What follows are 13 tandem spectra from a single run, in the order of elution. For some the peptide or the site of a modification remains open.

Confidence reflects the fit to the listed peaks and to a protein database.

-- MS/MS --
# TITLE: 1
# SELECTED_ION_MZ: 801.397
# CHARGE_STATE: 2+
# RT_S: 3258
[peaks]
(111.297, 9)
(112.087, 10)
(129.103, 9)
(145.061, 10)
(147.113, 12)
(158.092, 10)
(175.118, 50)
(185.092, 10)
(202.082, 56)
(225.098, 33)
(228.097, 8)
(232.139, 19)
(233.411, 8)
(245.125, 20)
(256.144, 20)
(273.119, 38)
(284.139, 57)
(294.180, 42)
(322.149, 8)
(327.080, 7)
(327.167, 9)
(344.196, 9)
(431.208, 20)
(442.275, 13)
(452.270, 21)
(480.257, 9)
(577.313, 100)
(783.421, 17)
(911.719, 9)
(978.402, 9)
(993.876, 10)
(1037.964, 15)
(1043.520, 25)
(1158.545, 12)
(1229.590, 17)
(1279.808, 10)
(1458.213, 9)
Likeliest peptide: SGGAVAN[Deamidated]GGGGGGTASPLGR at M+1 (confidence 0.90)
Share of listed intensity explained: 37% | Cleavages seen: 9 of 19
Fragment ions:
175.118  y1
232.139  y2
442.275  y4
1043.520  y13
1158.545  y14
1229.590  y15
145.061  b2
202.082  b3
273.119  b4
158.092  y1-NH3
245.125  a4
112.087  Imm-R-NH3

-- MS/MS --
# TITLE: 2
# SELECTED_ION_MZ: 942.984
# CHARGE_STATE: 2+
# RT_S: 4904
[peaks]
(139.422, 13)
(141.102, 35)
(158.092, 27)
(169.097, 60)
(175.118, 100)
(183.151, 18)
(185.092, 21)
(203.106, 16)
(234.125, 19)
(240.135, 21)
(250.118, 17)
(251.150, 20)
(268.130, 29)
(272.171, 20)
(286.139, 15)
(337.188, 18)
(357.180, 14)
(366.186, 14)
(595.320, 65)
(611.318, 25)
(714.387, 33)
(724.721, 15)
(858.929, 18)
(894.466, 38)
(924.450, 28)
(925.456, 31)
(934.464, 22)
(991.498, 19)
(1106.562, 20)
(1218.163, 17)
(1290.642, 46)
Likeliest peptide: PAPAAGTGRPDLADTYVGR (confidence 0.90)
Share of listed intensity explained: 55% | Cleavages seen: 5 of 18
Fragment ions:
175.118  y1
595.320  y5
894.466  y8
858.929  y17^2+
169.097  b2
337.188  b4
991.498  b11
1290.642  b14
158.092  y1-NH3
141.102  a2
934.464  precursor-NH3^2+
240.135  int. APA

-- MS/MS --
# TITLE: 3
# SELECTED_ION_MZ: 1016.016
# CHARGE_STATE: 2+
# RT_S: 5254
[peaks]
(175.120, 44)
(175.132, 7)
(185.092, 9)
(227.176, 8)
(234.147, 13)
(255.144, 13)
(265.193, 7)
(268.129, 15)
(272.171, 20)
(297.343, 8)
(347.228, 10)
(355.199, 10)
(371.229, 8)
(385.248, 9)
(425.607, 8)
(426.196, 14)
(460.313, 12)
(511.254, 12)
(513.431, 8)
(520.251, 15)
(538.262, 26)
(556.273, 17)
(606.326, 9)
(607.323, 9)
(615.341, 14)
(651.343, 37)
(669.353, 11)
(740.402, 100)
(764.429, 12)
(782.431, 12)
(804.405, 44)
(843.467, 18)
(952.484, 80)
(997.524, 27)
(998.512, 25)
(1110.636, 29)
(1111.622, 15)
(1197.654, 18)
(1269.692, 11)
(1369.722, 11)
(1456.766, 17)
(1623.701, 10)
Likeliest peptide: PSTASMSTASPAVGGAATITPR (confidence 0.90)
Share of listed intensity explained: 27% | Cleavages seen: 8 of 21
Fragment ions:
175.120  y1
272.171  y2
843.467  y9
1110.636  y12
1197.654  y13
1369.722  y15
1456.766  y16
185.092  b2
255.144  y2-NH3
268.129  b3-H2O
426.196  b5-H2O
355.199  int. SPAV

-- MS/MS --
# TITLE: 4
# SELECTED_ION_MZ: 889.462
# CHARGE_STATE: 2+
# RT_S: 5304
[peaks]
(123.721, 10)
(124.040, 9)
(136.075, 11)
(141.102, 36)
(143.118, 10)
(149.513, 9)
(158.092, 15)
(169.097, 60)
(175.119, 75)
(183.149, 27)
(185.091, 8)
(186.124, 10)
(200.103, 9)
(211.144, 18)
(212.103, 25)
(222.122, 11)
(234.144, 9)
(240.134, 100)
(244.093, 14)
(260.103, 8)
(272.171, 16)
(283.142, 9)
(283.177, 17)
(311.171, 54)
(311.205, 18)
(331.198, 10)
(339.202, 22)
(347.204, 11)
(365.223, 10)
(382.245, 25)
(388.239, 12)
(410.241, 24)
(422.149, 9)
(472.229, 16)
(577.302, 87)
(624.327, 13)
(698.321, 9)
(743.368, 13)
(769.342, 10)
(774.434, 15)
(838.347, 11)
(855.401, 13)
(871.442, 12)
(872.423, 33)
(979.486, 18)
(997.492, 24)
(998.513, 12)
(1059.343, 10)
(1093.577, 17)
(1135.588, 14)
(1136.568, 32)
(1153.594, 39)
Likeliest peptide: APAAVVDPLAPEEEGRR at M+1 (confidence 0.99)
Share of listed intensity explained: 67% | Cleavages seen: 9 of 16
Fragment ions:
175.119  y1
388.239  y3
872.423  y7
472.229  y8^2+
1153.594  y10
577.302  y10^2+
169.097  b2
240.134  b3
311.171  b4
410.241  b5
624.327  b7
158.092  y1-NH3
855.401  y7-NH3
1135.588  y10-H2O
1136.568  y10-NH3
222.122  b3-H2O
141.102  a2
283.177  a4
382.245  a5
183.149  int. PL-CO
211.144  int. PL
339.202  int. PAAV

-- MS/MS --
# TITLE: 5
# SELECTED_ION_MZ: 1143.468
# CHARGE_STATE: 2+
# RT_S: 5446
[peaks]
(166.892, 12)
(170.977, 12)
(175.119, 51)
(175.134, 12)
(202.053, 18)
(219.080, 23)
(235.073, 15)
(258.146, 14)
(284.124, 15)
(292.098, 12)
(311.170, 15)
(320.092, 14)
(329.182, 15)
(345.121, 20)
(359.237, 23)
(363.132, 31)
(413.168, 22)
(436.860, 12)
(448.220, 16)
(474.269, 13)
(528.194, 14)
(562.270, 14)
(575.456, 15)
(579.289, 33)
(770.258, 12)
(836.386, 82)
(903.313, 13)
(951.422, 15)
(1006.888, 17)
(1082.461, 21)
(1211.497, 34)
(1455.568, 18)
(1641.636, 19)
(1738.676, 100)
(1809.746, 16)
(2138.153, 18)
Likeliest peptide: AM[Oxidation]SGIAPGEEDEMDAGEQFER at M+1 (confidence 0.99)
Share of listed intensity explained: 72% | Cleavages seen: 12 of 20
Fragment ions:
175.119  y1
579.289  y4
836.386  y7
951.422  y8
1082.461  y9
1211.497  y10
1455.568  y12
1641.636  y14
1738.676  y15
1809.746  y16
219.080  b2
363.132  b4
562.270  y4-NH3
345.121  b4-H2O
235.073  int. M[Oxidation]S
258.146  int. SGI
284.124  int. PGE
292.098  int. M[Oxidation]SG
329.182  int. SGIA
413.168  int. PGEE
528.194  int. PGEED

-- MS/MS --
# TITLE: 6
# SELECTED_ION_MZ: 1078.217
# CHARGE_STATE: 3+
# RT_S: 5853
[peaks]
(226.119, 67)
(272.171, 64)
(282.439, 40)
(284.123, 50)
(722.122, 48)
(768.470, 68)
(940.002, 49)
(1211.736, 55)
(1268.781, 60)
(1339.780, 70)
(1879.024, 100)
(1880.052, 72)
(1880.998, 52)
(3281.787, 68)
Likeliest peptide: DPNNPDAAAATAATAPGAGAADAGPAFKPASLKPR at M+2 (confidence 0.50) / DPNN[Deamidated]PDAAAATAATAPGAGAADAGPAFKPASLKPR at M+1 (confidence 0.05) / DPN[Deamidated]NPDAAAATAATAPGAGAADAGPAFKPASLKPR at M+1 (confidence 0.05)
Fragment ions (first sequence):
272.171  y2
768.470  y7
1211.736  y11
1339.780  y13
1879.024  y20
940.002  y20^2+
226.119  int. APG
284.123  int. PDA

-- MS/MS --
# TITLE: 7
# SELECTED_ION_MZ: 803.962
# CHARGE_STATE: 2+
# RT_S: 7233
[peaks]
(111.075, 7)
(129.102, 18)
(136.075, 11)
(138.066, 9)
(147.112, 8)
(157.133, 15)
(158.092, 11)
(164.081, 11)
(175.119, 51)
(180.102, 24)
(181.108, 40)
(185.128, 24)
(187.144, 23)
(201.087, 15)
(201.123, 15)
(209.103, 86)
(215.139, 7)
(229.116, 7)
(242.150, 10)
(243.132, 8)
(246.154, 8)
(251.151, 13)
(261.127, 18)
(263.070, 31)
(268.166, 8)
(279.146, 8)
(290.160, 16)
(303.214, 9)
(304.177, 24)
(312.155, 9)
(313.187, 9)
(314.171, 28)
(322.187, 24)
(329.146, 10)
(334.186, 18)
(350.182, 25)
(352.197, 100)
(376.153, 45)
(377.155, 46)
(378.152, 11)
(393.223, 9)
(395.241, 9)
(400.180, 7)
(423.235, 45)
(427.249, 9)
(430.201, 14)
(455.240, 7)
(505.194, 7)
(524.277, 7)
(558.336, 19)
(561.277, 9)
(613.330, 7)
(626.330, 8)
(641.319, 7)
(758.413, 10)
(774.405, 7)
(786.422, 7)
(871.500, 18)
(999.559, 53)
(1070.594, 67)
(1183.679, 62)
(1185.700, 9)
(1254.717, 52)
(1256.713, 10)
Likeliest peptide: TLHALAGALAEQALAR at M+1 (confidence 0.99)
Share of listed intensity explained: 65% | Cleavages seen: 10 of 15
Fragment ions:
175.119  y1
246.154  y2
558.336  y5
758.413  y7
871.500  y8
999.559  y10
1070.594  y11
1183.679  y12
1254.717  y13
215.139  b2
352.197  b3
423.235  b4
158.092  y1-NH3
427.249  y8-H2O^2+
334.186  b3-H2O
187.144  a2
395.241  a4
157.133  int. AL-CO
181.108  int. HA-CO
185.128  int. AL
201.087  int. AE
209.103  int. HA
242.150  int. LAG
251.151  int. LH
313.187  int. QAL
314.171  int. LAE
322.187  int. LHA
329.146  int. AEQ
393.223  int. HALA
400.180  int. AEQA

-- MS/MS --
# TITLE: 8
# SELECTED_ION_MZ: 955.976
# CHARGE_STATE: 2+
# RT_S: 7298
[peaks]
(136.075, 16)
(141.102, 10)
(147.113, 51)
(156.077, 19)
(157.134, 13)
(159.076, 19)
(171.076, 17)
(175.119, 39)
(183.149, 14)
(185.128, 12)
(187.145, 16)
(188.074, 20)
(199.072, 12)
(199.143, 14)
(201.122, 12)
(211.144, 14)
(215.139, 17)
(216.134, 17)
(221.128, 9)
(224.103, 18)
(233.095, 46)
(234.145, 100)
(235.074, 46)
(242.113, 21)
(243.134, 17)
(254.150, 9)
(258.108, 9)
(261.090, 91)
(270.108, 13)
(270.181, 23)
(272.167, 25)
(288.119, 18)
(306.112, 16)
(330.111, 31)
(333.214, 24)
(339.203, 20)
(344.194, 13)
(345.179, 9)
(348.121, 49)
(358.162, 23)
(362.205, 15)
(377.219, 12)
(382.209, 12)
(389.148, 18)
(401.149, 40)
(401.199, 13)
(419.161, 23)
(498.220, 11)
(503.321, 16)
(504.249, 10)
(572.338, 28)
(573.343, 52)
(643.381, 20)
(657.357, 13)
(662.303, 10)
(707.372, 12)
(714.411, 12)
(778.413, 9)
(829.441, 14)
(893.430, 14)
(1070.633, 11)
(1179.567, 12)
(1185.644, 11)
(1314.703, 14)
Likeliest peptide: MESALEDLKDAGM[Oxidation]GLVSK at M+1 (confidence 0.99)
Share of listed intensity explained: 48% | Cleavages seen: 10 of 17
Fragment ions:
147.113  y1
234.145  y2
333.214  y3
503.321  y5
707.372  y7
778.413  y8
893.430  y9
261.090  b2
348.121  b3
419.161  b4
216.134  y2-H2O
643.381  y7-CH4SO
714.411  y8-CH4SO
829.441  y9-CH4SO
1185.644  y12-CH4SO
330.111  b3-H2O
401.149  b4-H2O
233.095  a2
270.108  int. ESA-H2O
270.181  int. GLV
288.119  int. ESA
358.162  int. LED

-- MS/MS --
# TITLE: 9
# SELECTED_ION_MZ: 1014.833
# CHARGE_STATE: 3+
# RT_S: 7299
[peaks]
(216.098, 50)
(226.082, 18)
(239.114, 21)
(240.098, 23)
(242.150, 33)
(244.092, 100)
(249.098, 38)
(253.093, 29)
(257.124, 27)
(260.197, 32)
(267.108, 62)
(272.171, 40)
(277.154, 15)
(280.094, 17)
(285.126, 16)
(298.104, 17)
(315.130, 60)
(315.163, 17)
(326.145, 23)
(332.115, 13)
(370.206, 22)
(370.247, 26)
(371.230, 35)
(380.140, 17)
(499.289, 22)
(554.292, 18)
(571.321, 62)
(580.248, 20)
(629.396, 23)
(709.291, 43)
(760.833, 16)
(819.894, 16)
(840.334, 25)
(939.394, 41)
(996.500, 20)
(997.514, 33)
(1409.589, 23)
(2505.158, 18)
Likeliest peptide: NEAQHEMVLSDESEHDKVVAYLQQLK at M+2 (confidence 0.90)
Share of listed intensity explained: 67% | Cleavages seen: 8 of 25
Fragment ions:
260.197  y2
629.396  y5
244.092  b2
315.130  b3
580.248  b5
709.291  b6
840.334  b7
939.394  b8
370.247  y3-H2O
371.230  y3-NH3
499.289  y4-NH3
226.082  b2-H2O
298.104  b3-NH3
216.098  a2
239.114  int. HE-CO
242.150  int. LQ
249.098  int. HE-H2O
253.093  int. HD
257.124  int. QQ
267.108  int. HE
277.154  int. YL
370.206  int. LQQ

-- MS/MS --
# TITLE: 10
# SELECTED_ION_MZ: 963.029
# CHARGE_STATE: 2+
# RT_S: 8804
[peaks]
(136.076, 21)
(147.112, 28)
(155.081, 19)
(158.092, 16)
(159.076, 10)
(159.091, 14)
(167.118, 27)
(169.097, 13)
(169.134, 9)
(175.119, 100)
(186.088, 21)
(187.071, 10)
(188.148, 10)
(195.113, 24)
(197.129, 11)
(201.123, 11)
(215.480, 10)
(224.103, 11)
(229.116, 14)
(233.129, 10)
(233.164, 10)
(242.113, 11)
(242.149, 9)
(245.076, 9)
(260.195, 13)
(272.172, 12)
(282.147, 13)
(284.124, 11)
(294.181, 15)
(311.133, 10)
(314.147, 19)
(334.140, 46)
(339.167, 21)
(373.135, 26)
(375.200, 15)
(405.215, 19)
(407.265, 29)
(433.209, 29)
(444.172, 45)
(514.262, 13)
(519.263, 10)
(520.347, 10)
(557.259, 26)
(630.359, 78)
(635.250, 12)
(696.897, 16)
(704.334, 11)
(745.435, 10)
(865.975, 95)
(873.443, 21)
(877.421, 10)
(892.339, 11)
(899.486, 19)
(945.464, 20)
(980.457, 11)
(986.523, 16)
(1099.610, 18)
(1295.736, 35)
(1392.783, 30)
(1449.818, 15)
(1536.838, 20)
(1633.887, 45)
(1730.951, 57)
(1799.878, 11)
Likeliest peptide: PPPPSGPPVLILNAAEAER (confidence 0.99)
Share of listed intensity explained: 53% | Cleavages seen: 11 of 18
Fragment ions:
175.119  y1
375.200  y3
873.443  y8
986.523  y9
1099.610  y10
1295.736  y12
1392.783  y13
696.897  y13^2+
1449.818  y14
1536.838  y15
1633.887  y16
1730.951  y17
865.975  y17^2+
195.113  b2
158.092  y1-NH3
167.118  a2
155.081  int. GP
169.134  int. PV-CO
186.088  int. NA
197.129  int. PV
224.103  int. PSG-H2O
242.113  int. PSG
282.147  int. PPS
294.181  int. PPV
339.167  int. PPSG
407.265  int. PPVL
520.347  int. PPVLI

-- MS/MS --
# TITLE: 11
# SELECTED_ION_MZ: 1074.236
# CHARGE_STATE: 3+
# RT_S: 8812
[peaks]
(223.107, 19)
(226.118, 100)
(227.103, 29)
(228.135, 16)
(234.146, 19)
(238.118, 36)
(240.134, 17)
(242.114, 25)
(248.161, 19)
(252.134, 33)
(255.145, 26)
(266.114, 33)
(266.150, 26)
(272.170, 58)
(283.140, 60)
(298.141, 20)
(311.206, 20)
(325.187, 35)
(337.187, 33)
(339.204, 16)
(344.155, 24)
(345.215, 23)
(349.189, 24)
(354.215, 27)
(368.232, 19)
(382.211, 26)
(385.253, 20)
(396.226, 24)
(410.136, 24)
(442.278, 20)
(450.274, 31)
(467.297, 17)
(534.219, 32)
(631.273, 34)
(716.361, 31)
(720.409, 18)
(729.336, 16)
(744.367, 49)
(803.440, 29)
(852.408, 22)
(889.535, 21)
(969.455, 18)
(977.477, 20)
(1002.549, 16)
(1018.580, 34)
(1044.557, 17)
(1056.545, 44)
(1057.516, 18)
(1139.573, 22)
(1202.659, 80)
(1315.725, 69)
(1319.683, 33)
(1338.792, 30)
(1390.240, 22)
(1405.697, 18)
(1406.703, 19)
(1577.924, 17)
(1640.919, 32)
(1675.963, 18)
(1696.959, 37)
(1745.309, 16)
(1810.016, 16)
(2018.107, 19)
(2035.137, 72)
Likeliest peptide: GTQGPPPGSYELPGALGPQVIKPSSPSFSLPR at M+2 (confidence 0.90)
Share of listed intensity explained: 50% | Cleavages seen: 9 of 31
Fragment ions:
272.170  y2
385.253  y3
803.440  y7
1202.659  y11
1315.725  y12
1696.959  y16
1810.016  y17
2035.137  y20
344.155  b4
255.145  y2-NH3
368.232  y3-NH3
228.135  y4-NH3^2+
1056.545  y10-H2O
1057.516  y10-NH3
2018.107  y20-NH3
226.118  int. PGA
242.114  int. PGS
252.134  int. GPP
283.140  int. QGP
325.187  int. PQV
339.204  int. LPGA
349.189  int. GPPP
396.226  int. LGPQ
534.219  int. PGSYE
631.273  int. PPGSYE

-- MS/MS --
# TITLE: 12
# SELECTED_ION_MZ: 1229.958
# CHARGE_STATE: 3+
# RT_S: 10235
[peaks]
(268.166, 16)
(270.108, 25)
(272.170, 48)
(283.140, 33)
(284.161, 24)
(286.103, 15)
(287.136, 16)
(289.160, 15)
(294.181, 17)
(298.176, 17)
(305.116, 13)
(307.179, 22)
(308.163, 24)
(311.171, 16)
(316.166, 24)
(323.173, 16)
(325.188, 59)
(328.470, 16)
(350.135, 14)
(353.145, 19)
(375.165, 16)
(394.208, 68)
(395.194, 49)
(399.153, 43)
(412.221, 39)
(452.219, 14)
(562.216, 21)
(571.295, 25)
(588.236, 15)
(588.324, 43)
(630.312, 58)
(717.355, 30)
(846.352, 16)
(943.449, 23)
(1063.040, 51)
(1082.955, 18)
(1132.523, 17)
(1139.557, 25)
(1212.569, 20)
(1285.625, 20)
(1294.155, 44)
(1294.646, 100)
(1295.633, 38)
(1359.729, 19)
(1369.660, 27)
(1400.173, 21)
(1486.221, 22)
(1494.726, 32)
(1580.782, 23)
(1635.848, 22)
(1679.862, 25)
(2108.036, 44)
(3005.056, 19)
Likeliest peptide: QTISVGITSPDGEYLPFANPVITEGRPEEWLNR at M+2 (confidence 0.90)
Share of listed intensity explained: 47% | Cleavages seen: 8 of 32
Fragment ions:
289.160  y2
588.324  y4
717.355  y5
943.449  y7
1063.040  y18^2+
1294.155  y22^2+
1400.173  y24^2+
1285.625  b13
571.295  y4-NH3
1369.660  y11-NH3
1580.782  y13-H2O
2108.036  y18-NH3
325.188  b3-H2O
412.221  b4-H2O
1139.557  b12-NH3
270.108  int. PDG
283.140  int. ANP
311.171  int. NPV
316.166  int. PFA
350.135  int. GEY
1294.646  y22^2+ isotope

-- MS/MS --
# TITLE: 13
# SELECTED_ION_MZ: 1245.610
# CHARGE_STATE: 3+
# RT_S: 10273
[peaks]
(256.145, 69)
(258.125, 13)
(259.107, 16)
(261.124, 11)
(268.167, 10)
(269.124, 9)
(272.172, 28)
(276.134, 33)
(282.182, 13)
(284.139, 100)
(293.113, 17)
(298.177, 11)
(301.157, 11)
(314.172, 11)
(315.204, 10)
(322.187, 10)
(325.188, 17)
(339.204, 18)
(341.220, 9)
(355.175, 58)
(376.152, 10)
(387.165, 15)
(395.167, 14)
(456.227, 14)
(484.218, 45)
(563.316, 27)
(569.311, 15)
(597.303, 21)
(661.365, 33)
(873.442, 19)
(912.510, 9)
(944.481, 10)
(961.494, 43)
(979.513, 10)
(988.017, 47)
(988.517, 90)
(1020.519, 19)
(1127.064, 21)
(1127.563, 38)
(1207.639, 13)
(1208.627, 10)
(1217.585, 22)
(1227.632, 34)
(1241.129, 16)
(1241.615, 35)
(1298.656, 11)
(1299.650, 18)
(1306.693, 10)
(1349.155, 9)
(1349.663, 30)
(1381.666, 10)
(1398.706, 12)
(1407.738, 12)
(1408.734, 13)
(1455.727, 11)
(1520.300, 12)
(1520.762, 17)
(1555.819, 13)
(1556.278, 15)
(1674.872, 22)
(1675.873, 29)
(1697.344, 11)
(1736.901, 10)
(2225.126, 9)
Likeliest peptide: FQPWAELVTDIDYDGSRPM[Oxidation]STVFVPTAETSSLR at M+3 (confidence 0.55)
Fragment ions:
563.316  y5
961.494  y9
1207.639  y11
1306.693  y12
1407.738  y13
276.134  b2
944.481  y9-NH3
1674.872  y16-CH4SO
258.125  b2-H2O
259.107  b2-NH3
355.175  b3-H2O
1408.734  y13 isotope
1675.873  y16-CH4SO isotope

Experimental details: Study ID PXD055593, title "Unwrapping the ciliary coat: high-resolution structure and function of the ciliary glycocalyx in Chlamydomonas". Sample from Chlamydomonas reinhardtii. The protease used was trypsin. Measured on Q Exactive HF (HCD).